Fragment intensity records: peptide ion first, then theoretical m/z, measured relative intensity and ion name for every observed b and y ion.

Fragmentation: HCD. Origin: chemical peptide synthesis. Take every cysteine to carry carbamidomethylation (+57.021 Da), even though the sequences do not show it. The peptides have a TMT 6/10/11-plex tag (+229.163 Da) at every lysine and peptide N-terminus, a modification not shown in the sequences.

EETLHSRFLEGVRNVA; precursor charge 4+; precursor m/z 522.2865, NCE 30
359.213 95 <b1>
361.531 48 <b7 3+>
410.554 48 <b8 3+>
420.227 95 <b5 2+>
448.249 95 <b9 3+>
459.267 95 <y4>
462.253 856 <y12 3+>
488.255 285 <b2>
491.263 285 <b10 3+>
499.948 95 <y13 3+>
510.270 95 <b11 3+>
533.630 95 <y14 3+>
541.793 48 <b7 2+>
580.830 48 <y10 2+>
589.303 666 <b3>
595.327 48 <b13 3+>
615.357 285 <y6>
624.346 904 <y11 2+>
633.341 285 <b14 3+>
666.364 143 <b15 3+>
671.869 48 <b9 2+>
692.876 999 <y12 2+>
702.387 380 <b4>
744.400 95 <y7>
749.418 95 <y13 2+>
764.901 48 <b11 2+>

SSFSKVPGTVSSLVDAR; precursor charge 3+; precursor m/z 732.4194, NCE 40
175.119 230 <y1>
246.156 999 <y2>
317.202 70 <b1>
361.183 30 <y3>
404.234 60 <b2>
460.251 10 <y4>
498.300 300 <b5 2+>
547.834 280 <b6 2+>
551.303 50 <b3>
573.336 20 <y5>
596.361 10 <b7 2+>
624.871 50 <b8 2+>
638.335 60 <b4>
660.367 30 <y6>
675.395 120 <b9 2+>
724.929 50 <b10 2+>
747.400 70 <y7>
768.445 80 <b11 2+>
779.462 10 <y13 2+>
811.961 70 <b12 2+>
822.978 20 <y14 2+>
846.468 30 <y8>
868.503 20 <b13 2+>
896.512 10 <y15 2+>
940.028 10 <y16 2+>
947.516 20 <y9>
975.551 40 <b15 2+>
995.593 60 <b5>
1004.537 50 <y10>
1011.070 30 <b16 2+>
1094.661 50 <b6>
1101.590 350 <y11>
1200.658 30 <y12>

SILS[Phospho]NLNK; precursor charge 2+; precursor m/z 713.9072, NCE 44
317.202 999 <b1>
376.276 959 <y1>
430.286 559 <b2>
490.319 270 <y2>
543.370 180 <b3>
603.403 200 <y3>
717.446 80 <y4>

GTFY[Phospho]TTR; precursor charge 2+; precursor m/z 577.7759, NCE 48
175.119 999 <y1>
276.167 210 <y2>
287.192 230 <b1>
377.214 110 <y3>
388.239 569 <b2>
535.308 799 <b3>
620.244 50 <y4>
767.312 40 <y5>
778.337 100 <b4>
868.360 20 <y6>

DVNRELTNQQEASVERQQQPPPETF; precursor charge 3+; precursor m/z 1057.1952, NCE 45
166.086 380 <y1>
267.134 300 <y2>
345.197 999 <b1>
357.708 170 <b4 2+>
422.230 120 <b5 2+>
444.266 330 <b2>
478.772 90 <b6 2+>
493.229 330 <y4>
529.296 80 <b7 2+>
558.308 280 <b3>
586.317 200 <b8 2+>
590.282 999 <y5>
650.346 290 <b9 2+>
687.335 190 <y6>
714.376 310 <b10 2+>
728.365 40 <y12 2+>
778.897 370 <b11 2+>
814.416 260 <b12 2+>
843.452 90 <b5>
857.932 190 <b13 2+>
971.987 60 <b15 2+>
1050.038 40 <b16 2+>
1164.067 50 <y20 2+>
1171.627 90 <b8>
1556.787 40 <b11>

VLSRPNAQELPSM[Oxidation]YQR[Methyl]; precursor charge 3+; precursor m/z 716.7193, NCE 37
189.135 679 <y1>
317.193 50 <y2>
329.239 340 <b1>
343.232 200 <b4 2+>
406.192 80 <y6 2+>
442.323 190 <b2>
448.779 80 <b6 2+>
480.257 100 <y3>
484.298 90 <b7 2+>
529.355 90 <b3>
548.327 150 <b8 2+>
612.849 939 <b9 2+>
669.391 999 <b10 2+>
714.324 30 <y5>
761.433 410 <b12 2+>
811.377 170 <y6>
834.951 90 <b13 2+>
910.460 30 <y15 2+>
916.482 40 <b14 2+>
924.461 50 <y7>
980.512 50 <b15 2+>
1053.503 40 <y8>
1224.690 90 <b9>
1337.774 100 <b10>

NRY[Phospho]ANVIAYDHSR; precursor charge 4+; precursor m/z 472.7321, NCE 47
172.084 10 <y4 3+>
175.119 260 <y1>
200.109 70 <y3 2+>
250.661 80 <b2 2+>
257.622 20 <y4 2+>
262.151 210 <y2>
344.213 40 <b1>
372.176 120 <b3 2+>
399.210 400 <y3>
407.694 150 <b4 2+>
464.716 999 <b5 2+>
514.237 210 <y4>
570.792 10 <b7 2+>
677.300 60 <y5>
748.337 80 <y6>
814.381 30 <b4>
928.424 160 <b5>
1027.492 10 <b6>

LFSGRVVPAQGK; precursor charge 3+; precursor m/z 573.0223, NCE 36
343.254 200 <b1>
365.226 200 <y5 2+>
376.276 67 <y1>
395.742 333 <b5 2+>
433.297 333 <y2>
445.276 67 <b6 2+>
490.323 133 <b2>
494.811 133 <b7 2+>
561.356 266 <y3>
577.355 67 <b3>
614.372 133 <y10 2+>
632.393 200 <y4>
642.885 67 <b10 2+>
687.906 533 <y11 2+>
729.446 999 <y5>
828.514 133 <y6>
927.582 67 <y7>
988.614 67 <b7>

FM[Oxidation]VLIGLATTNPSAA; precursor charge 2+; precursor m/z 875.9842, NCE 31
161.092 30 <y2>
248.124 100 <y3>
345.177 999 <y4>
459.220 110 <y5>
524.274 40 <b2>
623.342 130 <b3>
736.427 280 <b4>
849.511 539 <b5>
906.532 569 <b6>
1019.616 370 <b7>
1090.653 400 <b8>
1191.701 170 <b9>
1292.749 50 <b10>
1406.792 320 <b11>

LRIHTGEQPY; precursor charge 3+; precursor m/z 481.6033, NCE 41
182.081 120 <y1>
250.181 130 <b2 2+>
279.134 889 <y2>
343.254 70 <b1>
375.253 370 <b4 2+>
425.777 120 <b5 2+>
454.287 470 <b6 2+>
499.355 100 <b2>
518.809 999 <b7 2+>
582.838 280 <b8 2+>
612.439 50 <b3>
749.498 90 <b4>
907.568 40 <b6>
1036.610 160 <b7>